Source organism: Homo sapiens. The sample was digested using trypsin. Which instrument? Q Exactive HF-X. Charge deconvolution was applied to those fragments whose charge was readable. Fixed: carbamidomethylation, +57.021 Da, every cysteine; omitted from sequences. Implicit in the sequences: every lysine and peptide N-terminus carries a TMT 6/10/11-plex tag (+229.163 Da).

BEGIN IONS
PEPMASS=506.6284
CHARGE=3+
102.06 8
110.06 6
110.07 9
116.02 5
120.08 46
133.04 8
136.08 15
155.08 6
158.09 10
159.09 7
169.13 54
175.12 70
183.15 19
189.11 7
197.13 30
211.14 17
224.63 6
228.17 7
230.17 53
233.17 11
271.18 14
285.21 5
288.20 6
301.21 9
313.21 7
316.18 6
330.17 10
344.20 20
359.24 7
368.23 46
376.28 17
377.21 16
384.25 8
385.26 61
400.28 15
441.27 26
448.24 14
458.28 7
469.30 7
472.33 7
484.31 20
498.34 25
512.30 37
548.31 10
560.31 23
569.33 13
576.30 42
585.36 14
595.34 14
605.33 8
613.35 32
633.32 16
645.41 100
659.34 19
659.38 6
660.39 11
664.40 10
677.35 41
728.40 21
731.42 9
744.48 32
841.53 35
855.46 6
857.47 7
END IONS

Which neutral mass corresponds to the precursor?
1516.863 Da, i.e. (m/z − 1.00728) × 3.

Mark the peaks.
{"y5": 645.41, "y1": 175.12, "y3": 385.26, "int(PV-28)": 169.13, "whole tag": 230.17, "y3-17": 368.23, "imm(F)": 120.08, "b4": 576.30, "b5": 677.35, "b4-64": 512.30, "y7": 841.53, "b5-64": 613.35, "y6": 744.48, "int(PV)": 197.13, "b3-64": 441.27, "y4": 498.34, "int(PVF)": 344.20, "b5-18": 659.34, "int(IP-28)": 183.15, "int(IP)": 211.14, "b1": 377.21, "y2-17": 271.18, "b2": 448.24, "y1-17": 158.09, "a4": 548.31, "b2-64": 384.25, "b7-18": 855.46, "y2": 288.20}

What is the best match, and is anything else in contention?
M(+15.99)AGATPVFIPLR (confident)